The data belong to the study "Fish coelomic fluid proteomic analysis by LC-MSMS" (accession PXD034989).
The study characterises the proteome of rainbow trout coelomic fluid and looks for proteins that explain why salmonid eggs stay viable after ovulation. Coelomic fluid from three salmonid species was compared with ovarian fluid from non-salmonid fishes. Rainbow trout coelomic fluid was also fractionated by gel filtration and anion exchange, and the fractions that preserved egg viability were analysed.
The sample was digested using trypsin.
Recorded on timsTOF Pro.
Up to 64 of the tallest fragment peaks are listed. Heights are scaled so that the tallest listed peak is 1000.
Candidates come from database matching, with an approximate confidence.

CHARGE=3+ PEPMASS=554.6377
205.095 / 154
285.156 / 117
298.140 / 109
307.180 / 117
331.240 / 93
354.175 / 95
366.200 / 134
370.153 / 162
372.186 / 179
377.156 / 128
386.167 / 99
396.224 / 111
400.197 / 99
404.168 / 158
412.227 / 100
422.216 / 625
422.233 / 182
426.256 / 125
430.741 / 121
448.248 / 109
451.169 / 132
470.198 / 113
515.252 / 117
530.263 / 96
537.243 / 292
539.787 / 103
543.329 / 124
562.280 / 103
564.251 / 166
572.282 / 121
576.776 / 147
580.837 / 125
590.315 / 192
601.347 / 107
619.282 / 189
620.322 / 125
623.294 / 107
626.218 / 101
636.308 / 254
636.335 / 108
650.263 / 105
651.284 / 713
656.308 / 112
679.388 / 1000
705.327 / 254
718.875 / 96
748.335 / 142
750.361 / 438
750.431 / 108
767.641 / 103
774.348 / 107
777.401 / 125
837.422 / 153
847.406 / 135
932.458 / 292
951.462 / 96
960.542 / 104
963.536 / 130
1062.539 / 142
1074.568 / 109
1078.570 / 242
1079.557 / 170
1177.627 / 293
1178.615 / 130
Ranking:
1. IGNSLVDNGIHNPLAK (prob. 90%)
Precursor error: +1.0 ppm; Matched intensity: 28%; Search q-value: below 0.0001; Order not fixed by the main ion series: I1-N3, N8-I10, H11-P13, L14-K16
What each peak is:
y(3)+: 331.240
y(6)+: 679.388
y(9)+: 963.536
y(10)+: 1078.570
y(10)++: 539.787
y(11)+: 1177.627
b(3)+: 285.156
b(4)+: 372.186
b(4)-H2O+: 354.175
internal VDNG: 386.167
internal NPLA: 396.224
internal NGIH: 422.216